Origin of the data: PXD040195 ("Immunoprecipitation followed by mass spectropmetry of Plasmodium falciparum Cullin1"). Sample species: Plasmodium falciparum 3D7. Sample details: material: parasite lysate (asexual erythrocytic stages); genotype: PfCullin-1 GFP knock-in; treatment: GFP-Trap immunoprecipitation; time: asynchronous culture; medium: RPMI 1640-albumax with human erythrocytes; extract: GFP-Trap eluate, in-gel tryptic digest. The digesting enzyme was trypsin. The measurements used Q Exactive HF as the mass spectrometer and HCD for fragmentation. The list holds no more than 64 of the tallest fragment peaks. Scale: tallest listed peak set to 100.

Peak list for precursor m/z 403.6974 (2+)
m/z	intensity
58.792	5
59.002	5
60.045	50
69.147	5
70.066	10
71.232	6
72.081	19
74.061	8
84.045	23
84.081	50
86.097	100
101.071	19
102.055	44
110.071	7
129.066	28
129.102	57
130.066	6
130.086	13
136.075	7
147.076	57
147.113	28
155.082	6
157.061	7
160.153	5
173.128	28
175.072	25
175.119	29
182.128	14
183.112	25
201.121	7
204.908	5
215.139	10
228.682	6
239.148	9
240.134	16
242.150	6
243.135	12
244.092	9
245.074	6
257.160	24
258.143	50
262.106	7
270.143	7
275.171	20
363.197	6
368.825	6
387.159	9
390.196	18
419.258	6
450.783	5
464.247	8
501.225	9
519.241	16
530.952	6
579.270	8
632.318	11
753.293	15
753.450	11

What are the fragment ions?
* 147.113 = y1 +K
* 275.171 = y2 +Q
* 390.196 = y3 +D
* 519.241 = y4 +E
* 632.318 = y5 +L
* 175.072 = b2 +SS
* 129.102 = y1-18
* 130.086 = y1-17
* 257.160 = y2-18
* 258.143 = y2-17
* 501.225 = y4-18
* 157.061 = b2-18
* 270.143 = b3-18
* 60.045 = a1
* 147.076 = a2
* 173.128 = int SL-28
* 183.112 = int SL-18
* 201.121 = int SL
* 215.139 = int LE-28
* 243.135 = int LE
* 244.092 = int DQ
* 84.045 = immonium E-18
* 84.081 = immonium K-17
* 86.097 = immonium L/I
* 101.071 = immonium Q
* 102.055 = immonium E

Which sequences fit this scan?
SSLEDQK, probability 98%

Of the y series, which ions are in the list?
y1, y2, y3, y4 and y5.

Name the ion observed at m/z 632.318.
m/z 632.318 is labelled y5, which refers to the last 5 residues (LEDQK), charge 1+.

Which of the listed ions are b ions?
b2.